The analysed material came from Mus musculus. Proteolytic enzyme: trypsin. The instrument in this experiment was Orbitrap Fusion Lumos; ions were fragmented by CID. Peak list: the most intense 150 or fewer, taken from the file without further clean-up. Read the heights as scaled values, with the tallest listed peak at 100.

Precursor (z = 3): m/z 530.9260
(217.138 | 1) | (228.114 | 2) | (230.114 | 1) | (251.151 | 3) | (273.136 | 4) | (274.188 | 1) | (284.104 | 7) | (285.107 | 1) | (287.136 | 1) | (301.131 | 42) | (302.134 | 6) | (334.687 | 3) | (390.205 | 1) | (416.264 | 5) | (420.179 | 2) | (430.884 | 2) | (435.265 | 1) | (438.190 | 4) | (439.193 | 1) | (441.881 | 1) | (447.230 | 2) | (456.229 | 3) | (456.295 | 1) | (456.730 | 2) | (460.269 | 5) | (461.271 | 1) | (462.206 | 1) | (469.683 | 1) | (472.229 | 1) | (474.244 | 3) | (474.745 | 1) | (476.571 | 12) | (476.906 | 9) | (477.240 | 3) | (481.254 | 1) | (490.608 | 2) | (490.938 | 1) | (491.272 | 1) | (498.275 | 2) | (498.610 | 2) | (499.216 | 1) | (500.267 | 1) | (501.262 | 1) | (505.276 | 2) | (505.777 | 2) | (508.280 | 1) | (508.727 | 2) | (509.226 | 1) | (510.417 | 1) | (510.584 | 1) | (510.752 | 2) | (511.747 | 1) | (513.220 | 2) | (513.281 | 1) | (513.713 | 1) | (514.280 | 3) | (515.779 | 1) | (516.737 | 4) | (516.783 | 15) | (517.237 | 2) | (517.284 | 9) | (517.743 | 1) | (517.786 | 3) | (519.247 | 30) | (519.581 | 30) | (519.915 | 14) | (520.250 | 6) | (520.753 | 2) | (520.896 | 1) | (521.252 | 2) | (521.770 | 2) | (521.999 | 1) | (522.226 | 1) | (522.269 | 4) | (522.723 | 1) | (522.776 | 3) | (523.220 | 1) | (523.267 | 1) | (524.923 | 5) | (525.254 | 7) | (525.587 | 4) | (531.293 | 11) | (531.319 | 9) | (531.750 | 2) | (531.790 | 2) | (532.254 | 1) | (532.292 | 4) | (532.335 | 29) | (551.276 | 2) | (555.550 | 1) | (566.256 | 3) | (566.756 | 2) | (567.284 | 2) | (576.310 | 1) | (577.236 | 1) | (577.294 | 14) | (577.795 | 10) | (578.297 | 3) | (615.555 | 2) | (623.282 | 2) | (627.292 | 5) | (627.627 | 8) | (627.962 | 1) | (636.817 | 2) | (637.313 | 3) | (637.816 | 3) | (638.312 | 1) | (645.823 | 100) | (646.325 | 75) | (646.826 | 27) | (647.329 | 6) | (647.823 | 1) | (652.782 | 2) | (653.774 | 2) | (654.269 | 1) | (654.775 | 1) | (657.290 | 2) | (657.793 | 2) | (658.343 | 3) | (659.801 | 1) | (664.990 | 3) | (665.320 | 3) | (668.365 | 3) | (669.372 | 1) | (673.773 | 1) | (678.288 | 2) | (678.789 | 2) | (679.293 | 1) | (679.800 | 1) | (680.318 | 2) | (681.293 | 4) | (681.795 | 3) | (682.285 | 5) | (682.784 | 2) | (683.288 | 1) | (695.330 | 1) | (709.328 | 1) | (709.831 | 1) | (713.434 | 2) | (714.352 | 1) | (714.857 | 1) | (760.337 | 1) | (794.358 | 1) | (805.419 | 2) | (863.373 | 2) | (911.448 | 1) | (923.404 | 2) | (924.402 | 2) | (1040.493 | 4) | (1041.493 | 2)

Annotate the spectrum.
274.188 is y2 +VR, 460.269 is y3 +W, 668.365 is y5 +HA, 334.687 is y5²⁺, 911.448 is y7 +NE, 456.229 is y7²⁺, 1040.493 is y8 +E, 577.294 is y9²⁺ +L, 645.823 is y10²⁺ +H, 430.884 is y10³⁺, 714.352 is y11²⁺ +H, 476.571 is y11³⁺, 301.131 is b2 +YH, 438.190 is b3 +H, 551.276 is b4 +L, 680.318 is b5 +E, 794.358 is b6 +N, 923.404 is b7 +E, 462.206 is b7²⁺, 566.256 is b9²⁺ +HA, 514.280 is y4-NH3, 390.205 is y6-H2O²⁺, 511.747 is y8-H2O²⁺, 636.817 is y10-H2O²⁺, 637.313 is y10-NH3²⁺, 420.179 is b3-H2O, 522.226 is b8-NH3²⁺, 273.136 is a2, 524.923 is parent-H2O³⁺, 525.254 is parent-NH3³⁺, 251.151 is internal-HL, 302.134 is b2 13C, 439.193 is b3 13C, 456.730 is y7²⁺ 13C, 461.271 is y3 13C, 476.906 is y11³⁺ 13C, 477.240 is y11³⁺ 13C2, 525.587 is parent-NH3³⁺ 13C, 566.756 is b9²⁺ 13C, 577.795 is y9²⁺ 13C, 578.297 is y9²⁺ 13C2, 637.816 is y10-NH3²⁺ 13C, 638.312 is y10-NH3²⁺ 13C2, 646.325 is y10²⁺ 13C, 646.826 is y10²⁺ 13C2, 647.329 is y10²⁺ 13C3, 669.372 is y5 13C, 714.857 is y11²⁺ 13C, 924.402 is b7 13C, 1041.493 is y8 13C

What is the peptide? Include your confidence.
YHHLENEHAWVR
Assignment confidence: firm